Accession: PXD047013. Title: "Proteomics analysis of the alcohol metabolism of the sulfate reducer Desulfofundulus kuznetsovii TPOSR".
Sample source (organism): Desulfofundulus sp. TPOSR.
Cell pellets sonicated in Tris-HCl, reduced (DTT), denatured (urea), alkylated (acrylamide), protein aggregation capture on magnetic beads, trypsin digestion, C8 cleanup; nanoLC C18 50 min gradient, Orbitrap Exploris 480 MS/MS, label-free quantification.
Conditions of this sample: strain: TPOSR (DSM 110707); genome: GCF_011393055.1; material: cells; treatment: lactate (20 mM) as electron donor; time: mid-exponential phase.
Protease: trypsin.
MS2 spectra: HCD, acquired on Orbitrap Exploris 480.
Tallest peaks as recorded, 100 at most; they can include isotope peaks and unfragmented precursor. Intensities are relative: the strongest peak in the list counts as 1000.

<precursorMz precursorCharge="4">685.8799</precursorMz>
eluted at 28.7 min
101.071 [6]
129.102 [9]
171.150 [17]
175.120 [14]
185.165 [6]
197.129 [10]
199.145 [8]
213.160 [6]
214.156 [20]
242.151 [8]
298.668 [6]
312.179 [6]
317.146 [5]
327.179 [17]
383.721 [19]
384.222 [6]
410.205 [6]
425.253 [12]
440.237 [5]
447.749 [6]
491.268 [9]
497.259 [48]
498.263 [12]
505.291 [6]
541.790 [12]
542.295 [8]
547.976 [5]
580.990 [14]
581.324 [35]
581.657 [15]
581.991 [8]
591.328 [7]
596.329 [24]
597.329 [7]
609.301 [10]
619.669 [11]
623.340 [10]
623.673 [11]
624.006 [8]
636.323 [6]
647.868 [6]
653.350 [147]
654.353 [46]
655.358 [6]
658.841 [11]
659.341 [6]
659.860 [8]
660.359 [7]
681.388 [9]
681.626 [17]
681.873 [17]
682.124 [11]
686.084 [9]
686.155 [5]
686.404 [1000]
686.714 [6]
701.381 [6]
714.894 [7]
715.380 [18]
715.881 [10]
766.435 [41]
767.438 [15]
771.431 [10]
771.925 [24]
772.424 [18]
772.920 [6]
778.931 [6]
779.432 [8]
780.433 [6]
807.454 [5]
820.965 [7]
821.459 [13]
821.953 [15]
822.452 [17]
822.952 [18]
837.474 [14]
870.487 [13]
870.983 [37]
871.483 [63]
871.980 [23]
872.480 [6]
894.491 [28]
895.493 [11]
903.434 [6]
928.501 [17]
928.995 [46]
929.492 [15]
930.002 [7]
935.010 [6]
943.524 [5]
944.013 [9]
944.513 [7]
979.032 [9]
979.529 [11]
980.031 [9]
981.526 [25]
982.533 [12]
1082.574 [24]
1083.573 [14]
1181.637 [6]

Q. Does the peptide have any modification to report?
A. No, nothing to report.

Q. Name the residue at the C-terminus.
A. It is arginine (R).

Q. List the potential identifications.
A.
#1 QLADLHNQGKEVLLVTSGAIGVGQHR	confident

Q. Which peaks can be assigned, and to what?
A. 653.350 y6; 871.483 y25+++; 497.259 y4; 654.353 y6 13C; 766.435 y7; 894.491 y9; 981.526 y10; 771.925 b14-NH3++; 596.329 y5; 1082.574 y11; 214.156 a2; 383.721 y7++; 715.380 b13-NH3++; 822.952 b15-NH3++ 13C3; 772.424 b14-NH3++ 13C; 327.179 y6++; 681.626 parent-NH3++++; 681.873 parent-NH3++++ 13C; 822.452 b15-NH3++ 13C2; 767.438 y7 13C; 821.953 b15-NH3++ 13C; 1083.573 y11 13C; 175.120 y1; 837.474 y8; 821.459 b15-NH3++; 982.533 y10 13C; 498.263 y4 13C; 541.790 y11++; 895.493 y9 13C; 979.529 b19-H2O++ 13C; 682.124 parent-NH3++++ 13C2; 658.841 b12-NH3++; 715.881 b13-NH3++ 13C; 609.301 b11-NH3++; 771.431 b14-H2O++; 944.013 b18-NH3++; 980.031 b19-H2O++ 13C2; 979.032 b19-H2O++; 491.268 y10++; 542.295 y11++ 13C; 242.151 b2; 820.965 b15-H2O++; 944.513 b18-NH3++ 13C; 714.894 b13-H2O++; 591.328 y12++; 597.329 y5 13C; 298.668 y5++; 655.358 y6 13C2; 312.179 y2; 447.749 y9++; 101.071 a1; 384.222 y7++ 13C; 213.160 int VL; 1181.637 y12; 647.868 y13++; 636.323 y6-NH3; 903.434 b8-NH3; 772.920 b14-NH3++ 13C2; 659.341 b12-NH3++ 13C; 185.165 int VL-CO; 410.205 b4-H2O; 440.237 y3; 943.524 b18-H2O++; 317.146 int TSGA

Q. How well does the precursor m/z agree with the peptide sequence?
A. The calculated m/z comes out at 685.8768, for an error of +4.6 ppm.